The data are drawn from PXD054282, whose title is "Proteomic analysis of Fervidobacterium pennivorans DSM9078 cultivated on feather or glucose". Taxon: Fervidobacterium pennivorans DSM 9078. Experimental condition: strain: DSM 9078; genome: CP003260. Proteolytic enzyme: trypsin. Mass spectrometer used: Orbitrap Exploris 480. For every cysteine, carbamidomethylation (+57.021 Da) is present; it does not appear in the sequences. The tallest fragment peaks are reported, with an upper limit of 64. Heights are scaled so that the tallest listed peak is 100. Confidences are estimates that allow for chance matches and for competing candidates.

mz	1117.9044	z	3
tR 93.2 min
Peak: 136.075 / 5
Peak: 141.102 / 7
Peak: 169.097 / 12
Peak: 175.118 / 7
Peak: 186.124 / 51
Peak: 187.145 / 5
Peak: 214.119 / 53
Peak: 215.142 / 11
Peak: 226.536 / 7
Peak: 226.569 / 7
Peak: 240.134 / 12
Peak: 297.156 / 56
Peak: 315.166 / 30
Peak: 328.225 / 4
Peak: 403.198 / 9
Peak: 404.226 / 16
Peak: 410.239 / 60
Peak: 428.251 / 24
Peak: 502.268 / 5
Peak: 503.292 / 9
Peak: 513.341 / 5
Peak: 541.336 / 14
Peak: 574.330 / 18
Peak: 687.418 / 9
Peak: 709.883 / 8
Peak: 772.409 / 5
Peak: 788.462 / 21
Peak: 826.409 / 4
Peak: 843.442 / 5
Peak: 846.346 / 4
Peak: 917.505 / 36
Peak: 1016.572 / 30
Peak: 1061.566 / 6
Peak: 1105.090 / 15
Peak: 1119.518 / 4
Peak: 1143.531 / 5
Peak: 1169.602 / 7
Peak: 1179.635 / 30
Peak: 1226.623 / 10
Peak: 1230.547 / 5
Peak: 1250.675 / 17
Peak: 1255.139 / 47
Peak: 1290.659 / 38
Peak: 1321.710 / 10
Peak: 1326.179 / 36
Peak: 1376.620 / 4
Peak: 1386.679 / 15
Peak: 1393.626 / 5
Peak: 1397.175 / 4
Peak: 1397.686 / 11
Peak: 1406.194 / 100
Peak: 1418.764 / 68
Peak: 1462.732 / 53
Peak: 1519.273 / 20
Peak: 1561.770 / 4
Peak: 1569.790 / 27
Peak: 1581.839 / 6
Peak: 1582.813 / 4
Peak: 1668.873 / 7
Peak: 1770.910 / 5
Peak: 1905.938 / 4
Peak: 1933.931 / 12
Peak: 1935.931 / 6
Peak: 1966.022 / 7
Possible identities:
1. NVTLICAAGNESRPSLSYPAAYVETIAVGATR [confident, 99%]
Modified residues: only the fixed ones | Formula: C145H235N41O48S | Calculated monoisotopic mass: 3350.6929 Da | Matched intensity: 94% | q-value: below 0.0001 | Species: Fervidobacterium pennivorans | Order not fixed by the main ion series: N1-V2, P14-L16, G29-T31
Marked peaks:
mz,ion
136.075,imm. Y
141.102,int(PA-CO)
169.097,int(PA)
175.118,y_1
186.124,a_2
214.119,b_2
240.134,int(PAA)
297.156,b_3-H2O
315.166,b_3
328.225,int(TLI)
403.198,int(YPAA)
404.226,y_4
410.239,b_4-H2O
428.251,b_4
502.268,int(PAAYV)
503.292,y_5
513.341,a_5
541.336,b_5
574.330,y_6
687.418,y_7
709.883,y_14++
772.409,b_7
788.462,y_8
826.409,b_8-NH3
843.442,b_8
917.505,y_9
1016.572,y_10
1061.566,y_20++
1105.090,y_21++
1143.531,b_11
1169.602,y_22++
1179.635,y_11
1226.623,y_23++
1250.675,y_12
1255.139,y_24++
1290.659,y_25++
1321.710,y_13
1326.179,y_26++
1386.679,b_13
1397.175,y_27-H2O++
1397.686,y_27-NH3++
1406.194,y_27++
1418.764,y_14
1462.732,y_28++
1519.273,y_29++
1569.790,y_30++
1581.839,y_15
1668.873,y_16
1905.938,a_18
1933.931,b_18
1966.022,y_19